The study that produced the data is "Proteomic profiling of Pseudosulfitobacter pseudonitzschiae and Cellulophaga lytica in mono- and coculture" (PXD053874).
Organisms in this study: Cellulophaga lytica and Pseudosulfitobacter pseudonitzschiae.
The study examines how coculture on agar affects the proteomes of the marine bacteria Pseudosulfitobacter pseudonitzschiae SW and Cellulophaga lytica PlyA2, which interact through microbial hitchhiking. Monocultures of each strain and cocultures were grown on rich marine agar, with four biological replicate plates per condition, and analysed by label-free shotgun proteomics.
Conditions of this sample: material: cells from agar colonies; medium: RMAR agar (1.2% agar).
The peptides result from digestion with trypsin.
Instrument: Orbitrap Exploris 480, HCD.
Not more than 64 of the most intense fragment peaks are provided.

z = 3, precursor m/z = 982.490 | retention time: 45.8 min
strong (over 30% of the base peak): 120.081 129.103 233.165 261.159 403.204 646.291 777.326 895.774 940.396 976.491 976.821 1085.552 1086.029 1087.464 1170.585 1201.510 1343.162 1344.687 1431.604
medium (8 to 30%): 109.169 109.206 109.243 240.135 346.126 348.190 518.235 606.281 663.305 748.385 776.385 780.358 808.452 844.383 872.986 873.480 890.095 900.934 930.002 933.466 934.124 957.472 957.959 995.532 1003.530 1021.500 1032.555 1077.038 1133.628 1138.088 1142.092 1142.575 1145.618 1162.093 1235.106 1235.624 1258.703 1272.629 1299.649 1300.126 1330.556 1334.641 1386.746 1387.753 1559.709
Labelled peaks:
- 403.204: y3+ +NNR
- 518.235: y4+ +D
- 646.291: y5+ +Q
- 777.326: y6+ +M
- 940.396: y7+ +Y
- 1087.464: y8+ +F
- 1201.510: y9+ +N
- 1330.556: y10+ +E
- 1431.604: y11+ +T
- 1559.709: y12+ +K
- 780.358: y12++
- 844.383: y13++ +Q
- 900.934: y14++ +L
- 957.472: y15++ +L
- 1021.500: y16++ +Q
- 1085.552: y17++ +K
- 1142.092: y18++ +I
- 1170.585: y19++ +G
- 1235.106: y20++ +E
- 1299.649: y21++ +E
- 1343.162: y22++ +S
- 895.774: y22+++
- 933.466: y23+++ +L
- 261.159: b2+ +FL
- 348.190: b3+ +S
- 606.281: b5+ +EE
- 663.305: b6+ +G
- 776.385: b7+ +I
- 1032.555: b9+ +KQ
- 1145.618: b10+ +L
- 1258.703: b11+ +L
- 1386.746: b12+ +Q
- 808.452: b14++ +KT
- 872.986: b15++ +E
- 930.002: b16++ +N
- 1003.530: b17++ +F
- 1077.038: y17-NH3++
- 1162.093: y19-NH3++
- 1334.641: y22-NH3++
- 233.165: a2+
- 976.491: parent-H2O+++
- 976.821: parent-NH3+++
- 346.126: SEE internal
- 120.081: F immonium
- 873.480: b15++ 13C
- 1387.753: b12+ 13C
Likeliest peptide: FLSEEGIKQLLQKTENFYMQDNNR (prob. 99%)
PTMs: none
Chemical formula: C129H201N35O42S
Monoisotopic mass: 2944.4389 Da
Intensity explained: 78%
From protein: Protein translocase subunit SecA (secA, F0RFD6)
Protein's organism: Cellulophaga lytica
Neutral mass: 2944.448 Da